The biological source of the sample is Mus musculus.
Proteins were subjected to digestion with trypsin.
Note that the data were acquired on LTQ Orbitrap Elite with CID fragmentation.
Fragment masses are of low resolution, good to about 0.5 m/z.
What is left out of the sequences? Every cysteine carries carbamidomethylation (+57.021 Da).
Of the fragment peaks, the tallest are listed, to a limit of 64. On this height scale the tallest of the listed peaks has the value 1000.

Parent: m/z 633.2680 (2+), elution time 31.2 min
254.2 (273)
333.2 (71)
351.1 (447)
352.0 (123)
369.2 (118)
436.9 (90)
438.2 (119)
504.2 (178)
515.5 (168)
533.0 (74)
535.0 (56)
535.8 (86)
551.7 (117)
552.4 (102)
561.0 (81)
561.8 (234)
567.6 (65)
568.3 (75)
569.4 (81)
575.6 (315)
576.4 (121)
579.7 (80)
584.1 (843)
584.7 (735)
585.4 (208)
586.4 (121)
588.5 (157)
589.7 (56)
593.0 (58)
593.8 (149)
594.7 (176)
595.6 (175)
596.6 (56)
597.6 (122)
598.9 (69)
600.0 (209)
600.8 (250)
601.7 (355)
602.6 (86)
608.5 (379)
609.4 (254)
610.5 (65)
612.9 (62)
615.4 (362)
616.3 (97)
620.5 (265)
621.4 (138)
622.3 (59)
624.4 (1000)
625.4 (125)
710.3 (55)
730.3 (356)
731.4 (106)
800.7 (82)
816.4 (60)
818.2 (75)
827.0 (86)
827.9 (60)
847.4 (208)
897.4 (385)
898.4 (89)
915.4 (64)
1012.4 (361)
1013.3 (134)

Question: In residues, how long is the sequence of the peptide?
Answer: The peptide has 11 residues.

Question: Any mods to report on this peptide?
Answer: Yes, report phosphorylation on S4.

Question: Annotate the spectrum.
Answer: 624.4 (prec-H2O++) | 584.1 (prec-H3PO4++) | 351.1 (b3-H2O+) | 897.4 (y8+) | 1012.4 (y9+) | 730.3 (y7+) | 254.2 (b2+) | 1013.3 (y9+ M+1) | 352.0 (b3-H2O+ M+1) | 438.2 (b4-H3PO4+) | 369.2 (b3+) | 731.4 (y7+ M+1) | 898.4 (y8+ M+1) | 818.2 (b7+) | 333.2 (y3+) | 915.4 (b8-H2O+)

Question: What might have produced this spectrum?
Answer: RPDS[+79.9663]PGQDASR [probable, 95%]

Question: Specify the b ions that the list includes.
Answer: b2, b3 and b7.

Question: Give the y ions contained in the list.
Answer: y3, y7, y8 and y9.

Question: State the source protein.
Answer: APC membrane recruitment protein 2 (Amer2, Q8CCJ4), residues 241 to 251.